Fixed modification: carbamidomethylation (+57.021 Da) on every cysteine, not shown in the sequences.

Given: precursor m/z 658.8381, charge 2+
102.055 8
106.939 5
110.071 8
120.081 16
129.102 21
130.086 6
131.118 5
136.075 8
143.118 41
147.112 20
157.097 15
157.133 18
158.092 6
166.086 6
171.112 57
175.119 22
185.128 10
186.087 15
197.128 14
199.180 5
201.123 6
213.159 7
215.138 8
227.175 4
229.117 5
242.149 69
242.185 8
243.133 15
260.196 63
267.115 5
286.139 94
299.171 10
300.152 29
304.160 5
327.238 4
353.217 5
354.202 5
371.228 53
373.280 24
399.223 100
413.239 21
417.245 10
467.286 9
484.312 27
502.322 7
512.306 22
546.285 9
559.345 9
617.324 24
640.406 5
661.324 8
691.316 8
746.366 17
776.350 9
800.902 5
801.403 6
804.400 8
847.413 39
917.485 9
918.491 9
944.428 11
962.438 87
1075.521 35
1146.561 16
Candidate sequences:
* GLALDTEAELER: almost certain, 99%
Calculated monoisotopic mass: 1315.6620 Da
Error: -0.2 ppm
Share of listed intensity explained: 41%
Backbone bonds with an ion: 10 of 11
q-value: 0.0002
Taxon: Mus musculus
Measured neutral mass: 1315.662 Da
Peak identities: 175.119 [y1 +R]; 304.160 [y2 +E]; 417.245 [y3 +L]; 546.285 [y4 +E]; 617.324 [y5 +A]; 746.366 [y6 +E]; 847.413 [y7 +T]; 962.438 [y8 +D]; 1075.521 [y9 +L]; 1146.561 [y10 +A]; 171.112 [b2 +GL]; 242.149 [b3 +A]; 158.092 [y1-NH3]; 944.428 [y8-H2O]; 143.118 [a2]; 300.152 [internal ALD]; 413.239 [internal LALD]; 102.055 [Imm-E]

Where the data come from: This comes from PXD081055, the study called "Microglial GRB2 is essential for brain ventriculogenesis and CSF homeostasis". Sample species: Mus musculus. The study asks how loss of the adaptor protein GRB2 in microglia affects brain development and cerebrospinal fluid homeostasis. Whole brains from control (Grb2 fl/fl) mice and hydrocephalic mice with microglia-specific Grb2 deletion (Cx3cr1-Cre Grb2 fl/fl) were compared by label-free proteomics. Sample conditions: material: whole brain; genotype: wild type (Grb2 fl/fl control). For digestion, trypsin was used. Fragmentation: HCD; instrument: Q Exactive Plus.